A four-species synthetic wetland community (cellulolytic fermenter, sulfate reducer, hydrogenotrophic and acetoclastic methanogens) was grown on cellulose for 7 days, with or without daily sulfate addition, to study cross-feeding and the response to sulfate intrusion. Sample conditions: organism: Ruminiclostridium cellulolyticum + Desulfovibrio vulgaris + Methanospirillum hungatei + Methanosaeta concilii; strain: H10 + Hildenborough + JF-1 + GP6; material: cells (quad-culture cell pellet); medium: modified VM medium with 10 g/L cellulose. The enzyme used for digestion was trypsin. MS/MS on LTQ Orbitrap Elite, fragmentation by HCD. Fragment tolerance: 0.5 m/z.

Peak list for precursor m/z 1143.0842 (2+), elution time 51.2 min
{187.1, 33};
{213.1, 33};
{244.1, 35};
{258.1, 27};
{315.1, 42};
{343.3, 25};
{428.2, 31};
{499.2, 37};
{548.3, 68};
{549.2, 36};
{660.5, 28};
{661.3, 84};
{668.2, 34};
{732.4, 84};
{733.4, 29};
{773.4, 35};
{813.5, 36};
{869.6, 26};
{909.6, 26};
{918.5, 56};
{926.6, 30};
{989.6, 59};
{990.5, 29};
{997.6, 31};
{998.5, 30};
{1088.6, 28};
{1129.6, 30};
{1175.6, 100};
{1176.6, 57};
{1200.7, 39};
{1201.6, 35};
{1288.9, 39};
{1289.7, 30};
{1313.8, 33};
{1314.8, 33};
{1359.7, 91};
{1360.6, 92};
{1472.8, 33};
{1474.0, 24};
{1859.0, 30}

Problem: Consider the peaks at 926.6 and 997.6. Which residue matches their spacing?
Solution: The gap is 71.0, which matches alanine (A), residue mass 71.0.

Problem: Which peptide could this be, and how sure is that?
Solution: {"LANEAGEQIALSVASVALNDDGK": "secure, 99%"}

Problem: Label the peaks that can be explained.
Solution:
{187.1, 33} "y2-17";
{213.1, 33} "?";
{244.1, 35} "?";
{258.1, 27} "?";
{315.1, 42} "?";
{343.3, 25} "?";
{428.2, 31} "b4";
{499.2, 37} "b5";
{548.3, 68} "y5";
{549.2, 36} "?";
{660.5, 28} "?";
{661.3, 84} "y6";
{668.2, 34} "?";
{732.4, 84} "y7";
{733.4, 29} "y7 13C";
{773.4, 35} "?";
{813.5, 36} "b8";
{869.6, 26} "?";
{909.6, 26} "b9-17";
{918.5, 56} "y9";
{926.6, 30} "b9";
{989.6, 59} "y10";
{990.5, 29} "y10 13C";
{997.6, 31} "b10";
{998.5, 30} "?";
{1088.6, 28} "y11";
{1129.6, 30} "?";
{1175.6, 100} "y12";
{1176.6, 57} "y12 13C";
{1200.7, 39} "?";
{1201.6, 35} "?";
{1288.9, 39} "y13";
{1289.7, 30} "y13 13C";
{1313.8, 33} "?";
{1314.8, 33} "?";
{1359.7, 91} "y14";
{1360.6, 92} "y14 13C";
{1472.8, 33} "y15";
{1474.0, 24} "?";
{1859.0, 30} "?"

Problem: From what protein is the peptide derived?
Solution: SLH domain-containing protein (Ccel_3398, B8I1Q1, Ruminiclostridium cellulolyticum), residues 800 to 822.

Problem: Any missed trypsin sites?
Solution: Zero missed sites.

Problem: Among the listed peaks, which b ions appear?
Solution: b4, b5, b8, b9 and b10.

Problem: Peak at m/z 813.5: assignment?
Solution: For m/z 813.5, the assignment is b8: the first 8 residues (LANEAGEQ), charge 1+.